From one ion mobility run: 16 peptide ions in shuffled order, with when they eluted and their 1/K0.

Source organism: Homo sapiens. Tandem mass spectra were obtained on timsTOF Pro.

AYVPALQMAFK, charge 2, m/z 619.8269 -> 1/K0 0.930, RT 70.0 min
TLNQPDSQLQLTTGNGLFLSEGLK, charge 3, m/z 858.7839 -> 1/K0 1.109, RT 83.8 min
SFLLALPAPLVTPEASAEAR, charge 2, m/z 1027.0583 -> 1/K0 1.166, RT 97.8 min
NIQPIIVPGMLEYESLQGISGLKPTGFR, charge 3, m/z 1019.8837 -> 1/K0 1.094, RT 101.2 min
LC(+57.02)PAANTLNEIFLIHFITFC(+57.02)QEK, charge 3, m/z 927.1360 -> 1/K0 1.110, RT 103.9 min
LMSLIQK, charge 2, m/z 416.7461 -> 1/K0 0.773, RT 42.3 min
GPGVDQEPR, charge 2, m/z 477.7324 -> 1/K0 0.795, RT 17.8 min
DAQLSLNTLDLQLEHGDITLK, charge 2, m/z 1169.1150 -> 1/K0 1.335, RT 85.8 min
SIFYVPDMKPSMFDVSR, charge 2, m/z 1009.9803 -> 1/K0 1.213, RT 82.1 min
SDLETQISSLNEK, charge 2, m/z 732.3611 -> 1/K0 1.005, RT 50.5 min
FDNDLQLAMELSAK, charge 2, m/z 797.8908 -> 1/K0 1.064, RT 76.3 min
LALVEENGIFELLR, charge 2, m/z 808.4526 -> 1/K0 1.069, RT 97.7 min
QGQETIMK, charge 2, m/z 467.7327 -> 1/K0 0.827, RT 18.0 min
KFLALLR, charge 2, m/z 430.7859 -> 1/K0 0.822, RT 46.6 min
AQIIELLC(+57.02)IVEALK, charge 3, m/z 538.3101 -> 1/K0 0.851, RT 108.2 min
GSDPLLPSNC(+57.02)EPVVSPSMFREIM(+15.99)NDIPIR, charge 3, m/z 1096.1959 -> 1/K0 1.138, RT 105.1 min